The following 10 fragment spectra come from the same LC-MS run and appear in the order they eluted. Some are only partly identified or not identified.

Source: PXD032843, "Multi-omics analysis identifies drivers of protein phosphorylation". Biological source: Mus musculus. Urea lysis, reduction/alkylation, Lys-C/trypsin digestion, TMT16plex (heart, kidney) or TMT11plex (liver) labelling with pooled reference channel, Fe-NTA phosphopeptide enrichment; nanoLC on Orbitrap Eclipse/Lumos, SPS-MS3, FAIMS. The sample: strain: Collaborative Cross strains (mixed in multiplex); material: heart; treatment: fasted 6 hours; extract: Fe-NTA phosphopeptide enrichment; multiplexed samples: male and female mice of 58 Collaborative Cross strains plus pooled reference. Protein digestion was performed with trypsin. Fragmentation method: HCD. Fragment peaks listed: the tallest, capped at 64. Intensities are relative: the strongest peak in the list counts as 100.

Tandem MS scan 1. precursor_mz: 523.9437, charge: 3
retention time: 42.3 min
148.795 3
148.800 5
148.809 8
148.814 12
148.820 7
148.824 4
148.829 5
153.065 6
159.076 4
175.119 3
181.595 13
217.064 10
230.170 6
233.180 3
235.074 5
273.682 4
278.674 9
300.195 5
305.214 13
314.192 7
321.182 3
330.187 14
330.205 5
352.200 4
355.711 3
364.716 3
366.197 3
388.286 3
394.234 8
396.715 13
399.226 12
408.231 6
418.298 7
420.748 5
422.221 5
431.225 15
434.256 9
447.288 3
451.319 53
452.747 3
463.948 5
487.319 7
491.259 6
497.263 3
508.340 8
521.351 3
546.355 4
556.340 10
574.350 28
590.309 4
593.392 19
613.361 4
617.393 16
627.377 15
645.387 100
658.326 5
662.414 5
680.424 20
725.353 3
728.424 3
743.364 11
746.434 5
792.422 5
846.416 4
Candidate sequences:
* (tmtpro)-LS(ph)SAM(ox)SAAK(tmtpro)	fairly confident, 85%
* (tmtpro)-LSS(ph)AM(ox)SAAK(tmtpro)	doubtful, 10%
Precursor error: -2.4 ppm | Cleavages seen: 5 of 8
What each peak is for the leading candidate:
159.076: int. SA
217.064: int. M(ox)S-H2O
235.074: int. M(ox)S
305.214: tag ion
418.298: b(1)
451.319: y(1)
487.319: b(2)-H3PO4
574.350: b(3)-H3PO4
593.392: y(3)
645.387: b(4)-H3PO4
662.414: y(4)-H2O
680.424: y(4)
725.353: b(4)-H2O
743.364: b(4)
792.422: b(5)-H3PO4

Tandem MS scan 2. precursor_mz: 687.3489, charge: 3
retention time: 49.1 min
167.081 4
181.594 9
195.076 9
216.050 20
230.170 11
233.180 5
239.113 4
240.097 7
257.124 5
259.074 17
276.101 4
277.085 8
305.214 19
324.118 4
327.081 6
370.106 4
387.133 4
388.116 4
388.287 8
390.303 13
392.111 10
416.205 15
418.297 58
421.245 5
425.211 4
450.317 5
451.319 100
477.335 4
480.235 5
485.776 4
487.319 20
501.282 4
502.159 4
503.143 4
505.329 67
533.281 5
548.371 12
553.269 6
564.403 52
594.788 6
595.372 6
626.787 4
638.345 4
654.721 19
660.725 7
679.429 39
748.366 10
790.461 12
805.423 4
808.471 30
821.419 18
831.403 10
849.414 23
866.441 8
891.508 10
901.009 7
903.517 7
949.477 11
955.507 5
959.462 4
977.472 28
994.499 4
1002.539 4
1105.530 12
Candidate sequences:
* (tmtpro)-LSY(ph)TQQM(ox)EDLK(tmtpro)	confident, 98%
Precursor error: +2.7 ppm | Cleavages seen: 9 of 10
What each peak is:
257.124: int. QQ
259.074: int. M(ox)E-H2O
276.101: int. QM(ox)
277.085: int. M(ox)E
305.214: tag ion
390.303: a(1)
392.111: int. M(ox)ED
418.297: b(1)
451.319: y(1)
477.335: a(2)
487.319: b(2)-H2O
505.329: b(2)
533.281: y(6)-H2O(2+)
564.403: y(2)
679.429: y(3)
790.461: y(4)-H2O
808.471: y(4)
831.403: b(4)-H2O
849.414: b(4)
891.508: y(5)-CH4SO
955.507: y(5)
959.462: b(5)-H2O
977.472: b(5)
1105.530: b(6)

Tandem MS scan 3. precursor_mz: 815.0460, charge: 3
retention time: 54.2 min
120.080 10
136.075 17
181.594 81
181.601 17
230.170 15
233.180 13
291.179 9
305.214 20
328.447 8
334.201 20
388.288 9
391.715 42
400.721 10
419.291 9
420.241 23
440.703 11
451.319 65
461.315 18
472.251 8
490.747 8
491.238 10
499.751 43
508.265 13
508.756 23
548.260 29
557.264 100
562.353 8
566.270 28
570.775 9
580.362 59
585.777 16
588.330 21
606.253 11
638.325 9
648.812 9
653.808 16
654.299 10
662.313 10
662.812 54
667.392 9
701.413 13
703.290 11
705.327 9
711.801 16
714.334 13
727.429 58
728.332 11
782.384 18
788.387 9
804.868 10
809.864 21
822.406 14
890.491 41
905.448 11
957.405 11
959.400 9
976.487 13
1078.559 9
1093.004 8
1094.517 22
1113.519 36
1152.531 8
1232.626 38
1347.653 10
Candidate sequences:
* (tmtpro)-RHS(ph)DTDDGPGMYFEK(tmtpro)	confident, 99%
Precursor error: -0.4 ppm | Cleavages seen: 10 of 14
What each peak is:
120.080: imm F
136.075: imm Y
291.179: b(2)-NH3(2+)
305.214: tag ion
334.201: b(3)-H3PO4(2+)
391.715: b(4)-H3PO4(2+)
440.703: b(4)(2+)
451.319: y(1)
461.315: b(1)
499.751: b(6)-H3PO4(2+)
557.264: b(7)-H3PO4(2+)
562.353: y(2)-H2O
580.362: y(2)
585.777: b(8)-H3PO4(2+)
606.253: b(7)(2+)
662.812: b(10)-H3PO4(2+)
667.392: b(3)-H3PO4
703.290: b(10)-NH3(2+)
711.801: b(10)(2+)
727.429: y(3)
728.332: b(11)-H3PO4(2+)
809.864: b(12)-H3PO4(2+)
890.491: y(4)
1078.559: y(6)
1113.519: b(7)-H3PO4
1232.626: y(8)
1347.653: y(9)

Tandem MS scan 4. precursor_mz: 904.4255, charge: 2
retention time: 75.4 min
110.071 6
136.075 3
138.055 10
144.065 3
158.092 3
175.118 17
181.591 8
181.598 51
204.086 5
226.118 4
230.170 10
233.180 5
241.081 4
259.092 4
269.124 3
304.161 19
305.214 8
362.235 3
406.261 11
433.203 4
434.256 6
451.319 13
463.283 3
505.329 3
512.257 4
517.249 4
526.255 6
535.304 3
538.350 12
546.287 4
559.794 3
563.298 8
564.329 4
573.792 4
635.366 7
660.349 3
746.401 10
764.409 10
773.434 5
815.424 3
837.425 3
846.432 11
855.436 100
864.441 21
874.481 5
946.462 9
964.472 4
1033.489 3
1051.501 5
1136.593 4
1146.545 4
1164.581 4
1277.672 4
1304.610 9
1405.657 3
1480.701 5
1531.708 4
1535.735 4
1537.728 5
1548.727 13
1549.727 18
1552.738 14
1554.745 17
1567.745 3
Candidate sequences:
* (tmtpro)-TGTAEMS(ph)SILEER	fairly confident, 95%
Precursor error: -1.7 ppm | Cleavages seen: 10 of 12
What each peak is:
158.092: y(1)-NH3
175.118: y(1)
241.081: int. EE-H2O
259.092: int. EE
304.161: y(2)
305.214: tag ion
406.261: b(1)
433.203: y(3)
463.283: b(2)
546.287: y(4)
564.329: b(3)
635.366: b(4)
746.401: y(6)
764.409: b(5)
815.424: y(7)-H3PO4
855.436: precursor-H3PO4(2+)
946.462: y(8)-H3PO4
964.472: b(7)-H3PO4
1051.501: b(8)-H3PO4
1146.545: y(10)-H3PO4
1164.581: b(9)-H3PO4
1277.672: b(10)-H3PO4
1304.610: y(12)-H3PO4

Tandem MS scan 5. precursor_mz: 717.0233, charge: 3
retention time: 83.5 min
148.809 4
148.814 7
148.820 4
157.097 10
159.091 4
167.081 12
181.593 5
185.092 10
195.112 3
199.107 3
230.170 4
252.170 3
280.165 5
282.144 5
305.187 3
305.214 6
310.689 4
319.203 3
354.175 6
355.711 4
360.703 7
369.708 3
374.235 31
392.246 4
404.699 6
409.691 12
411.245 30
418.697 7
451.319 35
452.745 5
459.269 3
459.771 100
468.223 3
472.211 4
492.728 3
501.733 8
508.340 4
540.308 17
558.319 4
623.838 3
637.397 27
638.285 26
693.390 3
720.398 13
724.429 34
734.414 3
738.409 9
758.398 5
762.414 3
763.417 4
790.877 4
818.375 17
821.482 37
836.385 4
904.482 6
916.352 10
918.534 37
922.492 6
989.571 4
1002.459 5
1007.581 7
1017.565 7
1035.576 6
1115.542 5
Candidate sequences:
* (tmtpro)-S(ph)PS(ph)PTPSLPPSWK(tmtpro)	leaning, 75%
* (tmtpro)-S(ph)PSPT(ph)PSLPPSWK(tmtpro)	doubtful, 20%
What each peak is for the leading candidate:
157.097: int. PS-CO
159.091: imm W
167.081: int. PS-H2O
185.092: int. PS
195.112: int. PP
199.107: int. PT
282.144: int. PPS
305.214: tag ion
310.689: y(2)-NH3(2+)
319.203: y(2)(2+)
411.245: y(4)(2+)
451.319: y(1)
459.771: y(5)(2+)
468.223: int. PPSW
472.211: b(1)
637.397: y(2)
638.285: b(3)-H3PO4
724.429: y(3)
821.482: y(4)
836.385: b(5)-H3PO4
916.352: b(5)-H2O
918.534: y(5)

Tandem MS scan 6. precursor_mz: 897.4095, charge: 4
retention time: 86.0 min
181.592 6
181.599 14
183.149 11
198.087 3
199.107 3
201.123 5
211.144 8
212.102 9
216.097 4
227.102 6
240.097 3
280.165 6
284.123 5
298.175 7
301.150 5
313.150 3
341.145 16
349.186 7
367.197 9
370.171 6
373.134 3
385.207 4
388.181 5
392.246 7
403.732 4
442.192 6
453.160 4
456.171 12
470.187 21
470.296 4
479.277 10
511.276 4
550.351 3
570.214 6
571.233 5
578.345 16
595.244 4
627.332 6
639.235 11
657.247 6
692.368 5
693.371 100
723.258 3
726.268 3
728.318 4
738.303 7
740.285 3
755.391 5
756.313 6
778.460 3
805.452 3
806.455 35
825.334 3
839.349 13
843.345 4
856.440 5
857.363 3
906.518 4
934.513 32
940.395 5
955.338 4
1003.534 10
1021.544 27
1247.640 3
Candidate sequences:
* (tmtpro)-SSVDIQSPEGGDNSVPLSSIEQTPNEESS(ph)NV	leaning, 70%
* (tmtpro)-SSVDIQSPEGGDNSVPLSSIEQTPNEES(ph)SNV	doubtful, 15%
What each peak is for the leading candidate:
183.149: int. PL-CO
198.087: int. QS-H2O
199.107: int. TP
201.123: int. LS
211.144: int. PL
212.102: int. PN
216.097: int. QS
227.102: int. PE
280.165: int. PLS-H2O
284.123: int. PEG
298.175: int. PLS
301.150: y(3)-H3PO4
313.150: int. QSP
341.145: int. PNE
373.134: int. NEE
385.207: int. PLSS
388.181: y(4)-H3PO4
392.246: b(1)
442.192: int. QSPE
456.171: int. PEGGD
470.187: int. PNEE
479.277: b(2)
550.351: a(3)
570.214: int. PEGGDN
578.345: b(3)
627.332: int. PLSSIE
693.371: b(4)
778.460: a(5)
806.455: b(5)
857.363: y(8)-H3PO4
906.518: a(6)
934.513: b(6)
955.338: y(8)
1003.534: b(7)-H2O
1021.544: b(7)
1247.640: b(9)

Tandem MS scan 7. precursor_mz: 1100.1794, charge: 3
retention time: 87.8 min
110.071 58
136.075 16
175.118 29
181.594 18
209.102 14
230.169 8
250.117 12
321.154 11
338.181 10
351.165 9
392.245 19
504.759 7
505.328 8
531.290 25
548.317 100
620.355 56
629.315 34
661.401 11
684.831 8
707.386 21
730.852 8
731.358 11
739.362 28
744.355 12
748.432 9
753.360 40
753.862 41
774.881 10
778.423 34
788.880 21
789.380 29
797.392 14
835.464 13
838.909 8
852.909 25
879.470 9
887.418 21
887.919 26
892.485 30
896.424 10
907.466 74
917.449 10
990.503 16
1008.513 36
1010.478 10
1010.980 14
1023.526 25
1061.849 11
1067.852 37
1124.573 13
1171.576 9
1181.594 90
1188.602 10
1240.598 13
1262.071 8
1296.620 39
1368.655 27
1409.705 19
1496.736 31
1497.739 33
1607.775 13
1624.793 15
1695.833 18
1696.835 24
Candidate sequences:
* (tmtpro)-SLDSAETYS(ph)QHAQSLDGTMGSSIPLYR	confident, 99%
Precursor error: -0.7 ppm | Cleavages seen: 23 of 26
What each peak is:
110.071: imm H
136.075: imm Y
175.118: y(1)
209.102: int. HA
321.154: y(2)-NH3
338.181: y(2)
392.245: b(1)
505.328: b(2)
531.290: y(4)-NH3
548.317: y(4)
620.355: b(3)
661.401: y(5)
707.386: b(4)
748.432: y(6)
753.360: b(11)-H3PO4(2+)
753.862: b(11)-H3PO4(2+) iso1
778.423: b(5)
788.880: b(12)-H3PO4(2+)
789.380: b(12)-H3PO4(2+) iso1
835.464: y(7)
852.909: b(13)-H3PO4(2+)
879.470: a(6)
892.485: y(8)
896.424: b(14)-H3PO4(2+)
907.466: b(6)
990.503: b(7)-H2O
1008.513: b(7)
1010.478: b(16)-H3PO4(2+)
1010.980: b(16)-H3PO4(2+) iso1
1023.526: y(9)
1124.573: y(10)
1171.576: b(8)
1181.594: y(11)
1240.598: b(9)-H3PO4
1296.620: y(12)
1368.655: b(10)-H3PO4
1409.705: y(13)
1496.736: y(14)
1497.739: y(14) iso1
1607.775: y(15)-NH3
1624.793: y(15)
1695.833: y(16)
1696.835: y(16) iso1

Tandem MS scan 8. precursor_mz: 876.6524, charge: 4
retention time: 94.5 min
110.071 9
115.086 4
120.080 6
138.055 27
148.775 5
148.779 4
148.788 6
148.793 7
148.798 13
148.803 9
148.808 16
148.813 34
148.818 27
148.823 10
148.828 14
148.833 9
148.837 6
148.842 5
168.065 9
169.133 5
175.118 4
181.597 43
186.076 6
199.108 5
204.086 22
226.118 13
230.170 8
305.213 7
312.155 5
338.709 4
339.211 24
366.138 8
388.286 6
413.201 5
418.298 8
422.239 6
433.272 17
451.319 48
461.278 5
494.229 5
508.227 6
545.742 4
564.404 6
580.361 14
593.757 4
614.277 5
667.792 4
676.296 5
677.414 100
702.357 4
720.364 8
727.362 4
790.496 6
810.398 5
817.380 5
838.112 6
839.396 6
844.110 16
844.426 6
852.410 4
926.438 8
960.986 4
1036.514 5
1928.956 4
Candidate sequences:
* (tmtpro)-QSS(ph)MDS(ph)EGNFNPQPVDTSNITIPEK(tmtpro)	doubtful, 35%
* (tmtpro)-QS(ph)SMDS(ph)EGNFNPQPVDTSNITIPEK(tmtpro)	doubtful, 25%
What each peak is for the leading candidate:
120.080: imm F
305.213: tag ion
312.155: int. PVD
339.211: y(3)(2+)
413.201: int. PVDT
422.239: int. PQPV
433.272: b(1)
451.319: y(1)
580.361: y(2)
614.277: int. PVDTSN
677.414: y(3)
720.364: b(4)-H3PO4
790.496: y(4)

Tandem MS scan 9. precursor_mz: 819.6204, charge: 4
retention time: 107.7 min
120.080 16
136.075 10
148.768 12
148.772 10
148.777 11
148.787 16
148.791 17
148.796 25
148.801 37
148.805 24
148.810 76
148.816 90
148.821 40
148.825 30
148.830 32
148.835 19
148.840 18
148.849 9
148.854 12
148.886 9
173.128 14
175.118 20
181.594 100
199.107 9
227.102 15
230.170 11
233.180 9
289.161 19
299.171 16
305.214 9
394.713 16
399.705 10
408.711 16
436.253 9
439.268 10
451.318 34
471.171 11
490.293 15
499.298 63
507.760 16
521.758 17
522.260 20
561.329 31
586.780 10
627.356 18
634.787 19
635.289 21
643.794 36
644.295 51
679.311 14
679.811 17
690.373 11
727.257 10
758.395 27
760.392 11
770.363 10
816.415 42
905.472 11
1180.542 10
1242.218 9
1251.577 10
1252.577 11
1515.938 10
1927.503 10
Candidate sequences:
* (tmtpro)-AGGAES(ph)GPEEDALSLGAEAC(cam)NFMQPLGGR	fairly confident, 90%
Precursor error: -2.2 ppm | Cleavages seen: 9 of 28
What each peak is:
120.080: imm F
175.118: y(1)
289.161: y(3)
305.214: tag ion
490.293: b(3)
499.298: y(5)
561.329: b(4)
627.356: y(6)
690.373: b(5)
758.395: y(7)
816.415: b(7)-H3PO4
905.472: y(8)

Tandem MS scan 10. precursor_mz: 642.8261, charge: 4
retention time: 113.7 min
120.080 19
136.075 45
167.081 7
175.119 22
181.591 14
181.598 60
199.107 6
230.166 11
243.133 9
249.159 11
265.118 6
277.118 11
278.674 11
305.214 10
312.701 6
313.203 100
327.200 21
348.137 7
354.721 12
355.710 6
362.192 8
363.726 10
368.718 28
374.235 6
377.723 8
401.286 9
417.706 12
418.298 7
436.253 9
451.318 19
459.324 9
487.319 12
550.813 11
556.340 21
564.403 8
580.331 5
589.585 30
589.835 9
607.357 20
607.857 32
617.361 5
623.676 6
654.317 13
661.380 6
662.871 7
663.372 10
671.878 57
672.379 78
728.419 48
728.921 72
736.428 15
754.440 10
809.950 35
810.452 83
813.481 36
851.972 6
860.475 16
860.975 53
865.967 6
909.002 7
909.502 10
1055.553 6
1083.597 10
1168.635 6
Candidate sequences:
* (tmtpro)-S(ph)LS(ph)PTYIELMRPVSELIR	confident, 99%
Precursor error: -1.7 ppm | Cleavages seen: 11 of 17
What each peak is:
136.075: imm Y
175.119: y(1)
305.214: tag ion
401.286: y(3)
487.319: b(2)-H3PO4
550.813: y(9)(2+)
607.357: y(10)(2+)
617.361: y(5)
654.317: b(3)-H3PO4
662.871: y(11)-H2O(2+)
663.372: y(11)-H2O(2+) iso1
671.878: y(11)(2+)
672.379: y(11)(2+) iso1
728.419: y(12)(2+)
728.921: y(12)(2+) iso1
809.950: y(13)(2+)
813.481: y(7)
860.475: y(14)(2+)
909.002: y(15)(2+)
909.502: y(15)(2+) iso1
1083.597: y(9)-NH3